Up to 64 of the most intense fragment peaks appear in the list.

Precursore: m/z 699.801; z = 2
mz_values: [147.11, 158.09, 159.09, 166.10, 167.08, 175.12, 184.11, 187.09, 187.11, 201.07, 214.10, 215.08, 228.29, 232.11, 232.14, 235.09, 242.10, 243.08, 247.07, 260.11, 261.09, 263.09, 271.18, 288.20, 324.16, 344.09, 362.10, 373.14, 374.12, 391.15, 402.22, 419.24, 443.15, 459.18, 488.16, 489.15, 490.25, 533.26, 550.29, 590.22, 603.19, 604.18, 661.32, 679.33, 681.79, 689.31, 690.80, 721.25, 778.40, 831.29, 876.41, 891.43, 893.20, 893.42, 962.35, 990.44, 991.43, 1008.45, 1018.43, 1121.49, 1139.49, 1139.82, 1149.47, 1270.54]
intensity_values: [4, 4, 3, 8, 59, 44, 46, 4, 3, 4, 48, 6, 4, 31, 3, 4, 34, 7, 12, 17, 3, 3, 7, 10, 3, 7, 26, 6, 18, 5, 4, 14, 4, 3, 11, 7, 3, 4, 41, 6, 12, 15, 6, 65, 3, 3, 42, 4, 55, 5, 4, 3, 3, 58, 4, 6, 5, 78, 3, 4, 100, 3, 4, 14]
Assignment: QMMDDVEMMIR (prob. 99%)
Monoisotopic mass: 1397.5811 Da | Cleavages seen: 10 of 10 | Order not shown by the fragments: none
Ions assigned: y1-NH3 = 158.09, y1 = 175.12, a2 = 232.11, int(MM-CO) = 235.09, b2-H2O = 242.10, int(MD) = 247.07, b2 = 260.11, int(EM) = 261.09, int(MM) = 263.09, y2-NH3 = 271.18, y2 = 288.20, int(MDD) = 362.10, b3-H2O = 373.14, b3-NH3 = 374.12, b3 = 391.15, y3-NH3 = 402.22, y3 = 419.24, int(DDVE) = 459.18, b4-H2O = 488.16, b4-NH3 = 489.15, y4-NH3 = 533.26, y4 = 550.29, b5-H2O = 603.19, b5-NH3 = 604.18, y5-H2O = 661.32, y5 = 679.33, parent-H2O++ = 690.80, y6 = 778.40, y7-NH3 = 876.41, y7 = 893.42, b8-H2O = 962.35, y8-H2O = 990.44, y8-NH3 = 991.43, y8 = 1008.45, y9-H2O = 1121.49, y9 = 1139.49, y10 = 1270.54

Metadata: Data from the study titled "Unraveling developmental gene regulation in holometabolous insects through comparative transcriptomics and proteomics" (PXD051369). Species sampled: Bombyx mori. Sample details: material: whole animal; time: pupa, day 3 post-pupation; stage: pupa. Digestion was done with trypsin. MS/MS on Orbitrap Exploris 480, fragmentation by HCD.